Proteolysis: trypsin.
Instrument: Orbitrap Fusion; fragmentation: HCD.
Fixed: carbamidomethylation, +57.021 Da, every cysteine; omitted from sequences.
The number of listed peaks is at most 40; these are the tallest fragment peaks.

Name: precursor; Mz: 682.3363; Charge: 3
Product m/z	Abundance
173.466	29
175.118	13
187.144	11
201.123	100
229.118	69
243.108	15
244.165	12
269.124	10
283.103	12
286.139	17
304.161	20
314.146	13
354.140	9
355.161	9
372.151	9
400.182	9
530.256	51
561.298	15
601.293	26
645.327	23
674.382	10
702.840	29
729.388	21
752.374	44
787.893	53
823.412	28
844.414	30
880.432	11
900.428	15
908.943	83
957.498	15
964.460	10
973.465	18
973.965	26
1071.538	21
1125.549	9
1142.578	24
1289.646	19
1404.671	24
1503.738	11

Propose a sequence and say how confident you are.
VAGNAEVAFDNIDKAPEER
Confidence in the match: firm

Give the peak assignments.
y(1) 175.118; internal AGN 243.108; y(2) 304.161; internal AGNA 314.146; internal GNAE 372.151; y(4) 530.256; y(5) 601.293; y(12) 2+ 702.840; y(6) 729.388; y(13) 2+ 752.374; y(7) 844.414; y(16)-H2O 2+ 900.428; y(8) 957.498; y(18)-H2O 2+ 964.460; y(18) 2+ 973.465; y(18) 2+ iso1 973.965; y(9) 1071.538; y(12) 1404.671; y(13) 1503.738

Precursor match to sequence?
Calculation gives m/z 682.3360, hence an error of +0.5 ppm.

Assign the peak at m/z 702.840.
The peak at m/z 702.840 belongs to y(12) 2+, i.e. the last 12 residues (AFDNIDKAPEER), charge 2+.

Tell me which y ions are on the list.
y1, y2, y4, y5, y6, y7, y8, y9, y12, y13 and y18.

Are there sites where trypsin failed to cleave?
Number missed: 1, directly after K14.